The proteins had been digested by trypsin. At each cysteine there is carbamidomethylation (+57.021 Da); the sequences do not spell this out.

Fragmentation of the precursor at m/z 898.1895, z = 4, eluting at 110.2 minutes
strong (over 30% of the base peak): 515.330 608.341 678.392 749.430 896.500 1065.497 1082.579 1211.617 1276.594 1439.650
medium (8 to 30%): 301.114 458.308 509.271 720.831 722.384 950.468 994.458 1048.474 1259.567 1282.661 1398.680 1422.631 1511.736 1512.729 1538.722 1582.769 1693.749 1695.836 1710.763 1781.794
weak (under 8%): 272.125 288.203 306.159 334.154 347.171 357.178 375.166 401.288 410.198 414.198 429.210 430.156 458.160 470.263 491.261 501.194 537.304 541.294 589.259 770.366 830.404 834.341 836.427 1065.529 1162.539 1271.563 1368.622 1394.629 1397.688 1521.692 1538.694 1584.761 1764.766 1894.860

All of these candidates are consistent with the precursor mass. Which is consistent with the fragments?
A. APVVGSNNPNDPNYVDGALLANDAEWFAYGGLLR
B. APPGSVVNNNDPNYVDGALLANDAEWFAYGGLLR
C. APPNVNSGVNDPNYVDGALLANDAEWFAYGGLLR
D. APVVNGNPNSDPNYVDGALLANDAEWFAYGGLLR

Pick B, APPGSVVNNNDPNYVDGALLANDAEWFAYGGLLR. b and y ions that find a matching peak: 24 for A, 27 for B, 24 for C and 23 for D.

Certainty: near certain
Peak annotations: int. VDG 272.125 | y2 288.203 | int. AND 301.114 | int. WF-CO 306.159 | int. WF 334.154 | int. DGAL 357.178 | int. PNY 375.166 | y3 401.288 | b5 410.198 | int. LAND 414.198 | int. NDAE 430.156 | int. NNND 458.160 | y4 458.308 | b6-H2O 491.261 | b6 509.271 | y5 515.330 | int. PPGSVV 537.304 | int. PNYVD 589.259 | b7 608.341 | y6 678.392 | b8 722.384 | y7 749.430 | b9 836.427 | y8 896.500 | b10 950.468 | b11-NH3 1048.474 | b11 1065.497 | y9 1082.579 | b12 1162.539 | y10 1211.617 | b13-NH3 1259.567 | b13 1276.594 | y11 1282.661 | y12 1397.688 | y12 isotope 1398.680 | b14-NH3 1422.631 | b14 1439.650 | y13 1511.736 | y13 isotope 1512.729 | b15-NH3 1521.692 | b15 1538.722 | y14 1582.769 | b17-NH3 1693.749 | y15 1695.836 | b17 1710.763 | b18-NH3 1764.766 | b18 1781.794